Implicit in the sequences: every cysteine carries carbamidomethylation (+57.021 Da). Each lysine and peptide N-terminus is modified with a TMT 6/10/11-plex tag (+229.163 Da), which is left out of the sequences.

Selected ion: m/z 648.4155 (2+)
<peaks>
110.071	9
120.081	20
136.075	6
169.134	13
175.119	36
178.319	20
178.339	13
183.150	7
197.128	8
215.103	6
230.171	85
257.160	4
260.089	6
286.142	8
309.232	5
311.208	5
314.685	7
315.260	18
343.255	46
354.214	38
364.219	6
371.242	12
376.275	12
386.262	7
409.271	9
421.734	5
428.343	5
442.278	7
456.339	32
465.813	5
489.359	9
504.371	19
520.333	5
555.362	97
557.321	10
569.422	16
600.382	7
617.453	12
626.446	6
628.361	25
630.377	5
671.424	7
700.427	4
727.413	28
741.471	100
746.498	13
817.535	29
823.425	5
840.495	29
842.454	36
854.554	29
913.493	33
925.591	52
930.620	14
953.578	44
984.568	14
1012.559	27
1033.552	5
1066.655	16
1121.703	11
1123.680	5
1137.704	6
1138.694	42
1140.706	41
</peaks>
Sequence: LLLGDLAPVR
Match confidence: 0.99
Alternatives: none
PTMs: only the fixed ones | Molecular formula: C57[13C]4H107N14[15N]O15 | Monoisotopic mass: 1294.8176 Da | Intensity explained: 57% | Backbone bonds with an ion: 8 of 9 | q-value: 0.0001 | Protein's organism: Homo sapiens | Neutral mass: 1294.816 Da | Order not shown by the fragments: P8-V9
Annotated peaks: PV-CO internal = 169.134, y1+ = 175.119, PV internal = 197.128, cleaved tag = 230.171, y2-NH3+ = 257.160, LGD internal = 286.142, a1+ = 315.260, b1+ = 343.255, y3-NH3+ = 354.214, y3+ = 371.242, a2+ = 428.343, y4+ = 442.278, b2+ = 456.339, y5+ = 555.362, b3+ = 569.422, b4+ = 626.446, y7+ = 727.413, b5+ = 741.471, y8+ = 840.495, b6+ = 854.554, b7+ = 925.591, y9+ = 953.578, b9+ = 1121.703

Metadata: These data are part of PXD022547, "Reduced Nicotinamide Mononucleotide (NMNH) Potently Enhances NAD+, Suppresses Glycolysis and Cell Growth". Species: Homo sapiens. Recorded for this sample: material: cultured cells. Digestion enzyme: trypsin. Fragmentation: HCD; instrument: Orbitrap Fusion Lumos.